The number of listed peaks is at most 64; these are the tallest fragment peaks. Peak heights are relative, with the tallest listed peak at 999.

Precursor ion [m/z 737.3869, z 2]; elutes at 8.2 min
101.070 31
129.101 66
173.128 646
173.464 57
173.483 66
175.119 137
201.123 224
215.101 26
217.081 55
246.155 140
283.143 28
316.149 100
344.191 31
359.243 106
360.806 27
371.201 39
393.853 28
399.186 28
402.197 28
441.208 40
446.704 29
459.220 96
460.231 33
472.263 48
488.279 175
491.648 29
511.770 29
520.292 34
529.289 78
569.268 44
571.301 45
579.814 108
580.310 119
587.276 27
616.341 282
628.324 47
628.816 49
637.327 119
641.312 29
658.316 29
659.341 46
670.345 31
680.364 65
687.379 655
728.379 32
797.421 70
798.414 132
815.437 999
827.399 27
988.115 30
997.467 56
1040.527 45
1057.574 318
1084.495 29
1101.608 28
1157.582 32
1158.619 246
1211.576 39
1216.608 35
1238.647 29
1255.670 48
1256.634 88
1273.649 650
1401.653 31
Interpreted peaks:
ion	m/z
y1	175.119
y2	246.155
y3	359.243
y4	488.279
y5	616.341
y6	687.379
y6++	344.191
y7	815.437
y8	1057.574
y8++	529.289
y9	1158.619
y9++	579.814
y10	1273.649
y10++	637.327
b2	201.123
b3	316.149
b5	659.341
y6-NH3	670.345
y7-H2O	797.421
y7-NH3	798.414
y8-H2O++	520.292
y9-NH3++	571.301
y10-NH3	1256.634
y10-H2O++	628.324
y10-NH3++	628.816
b4-H2O	399.186
b10-NH3	1211.576
a2	173.128
prec-H2O++	728.379
VD internal	215.101
DT internal	217.081
K[GG]Q internal	371.201
DTK[GG]-H2O internal	441.208
DTK[GG] internal	459.220
DTK[GG]Q internal	587.276
Q immonium	101.070
Rank 1: TVDTK[GG]QAQELAR
How sure: 0.99
Other candidates: n/a
Modified residues: a diglycine remnant of ubiquitin on K5
Molecular formula: C60H104N20O23
Calculated monoisotopic mass: 1472.7583 Da
Share of listed intensity explained: 84%
Cleavages seen: 10 of 11
Taxon: Mus musculus
Measured neutral mass: 1472.759 Da

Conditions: Sample origin: Mus musculus. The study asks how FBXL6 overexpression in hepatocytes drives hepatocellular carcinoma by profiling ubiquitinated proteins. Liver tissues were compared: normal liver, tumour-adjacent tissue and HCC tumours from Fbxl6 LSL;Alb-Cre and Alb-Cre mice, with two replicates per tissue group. Recorded for this sample: material: liver tissue; health: hepatocellular carcinoma. The proteins were cleaved with trypsin. Note that the data were acquired on Orbitrap Fusion with HCD fragmentation.